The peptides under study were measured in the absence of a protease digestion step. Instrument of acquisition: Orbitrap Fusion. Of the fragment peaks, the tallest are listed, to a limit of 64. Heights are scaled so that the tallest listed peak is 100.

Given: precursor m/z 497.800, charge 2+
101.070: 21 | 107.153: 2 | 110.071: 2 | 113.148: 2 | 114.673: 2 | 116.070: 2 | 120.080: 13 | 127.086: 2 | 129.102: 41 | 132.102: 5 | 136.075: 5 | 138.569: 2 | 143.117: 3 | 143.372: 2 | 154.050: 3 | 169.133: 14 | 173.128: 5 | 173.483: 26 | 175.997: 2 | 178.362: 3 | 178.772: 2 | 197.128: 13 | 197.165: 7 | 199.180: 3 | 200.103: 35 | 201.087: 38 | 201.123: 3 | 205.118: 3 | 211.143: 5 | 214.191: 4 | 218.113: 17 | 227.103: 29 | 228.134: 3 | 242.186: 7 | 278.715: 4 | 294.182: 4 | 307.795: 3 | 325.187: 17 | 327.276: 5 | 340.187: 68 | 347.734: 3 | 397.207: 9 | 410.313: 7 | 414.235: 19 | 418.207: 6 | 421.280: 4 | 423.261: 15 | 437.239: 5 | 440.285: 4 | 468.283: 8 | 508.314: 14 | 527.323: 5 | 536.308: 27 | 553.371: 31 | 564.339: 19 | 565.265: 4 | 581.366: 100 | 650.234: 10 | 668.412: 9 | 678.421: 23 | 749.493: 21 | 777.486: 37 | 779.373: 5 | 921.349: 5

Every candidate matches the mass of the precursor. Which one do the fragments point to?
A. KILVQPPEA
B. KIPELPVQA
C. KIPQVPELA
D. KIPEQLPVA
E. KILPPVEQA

Candidate B, KIPELPVQA. Ion matches (b and y): 1 for A, 8 for B, 1 for C, 3 for D and 3 for E.

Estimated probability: 99%
Matched peaks: imm(Q) (101.070), y2-H2O (200.103), y2-NH3 (201.087), a2 (214.191), y2 (218.113), b2 (242.186), int. PVQ (325.187), int. IPE (340.187), y4-NH3 (397.207), y4 (414.235), int. PELP (437.239), a4 (440.285), b4 (468.283), y5 (527.323), int. PELPV (536.308), a5 (553.371), b5-NH3 (564.339), b5 (581.366), b6 (678.421), a7 (749.493), b7 (777.486)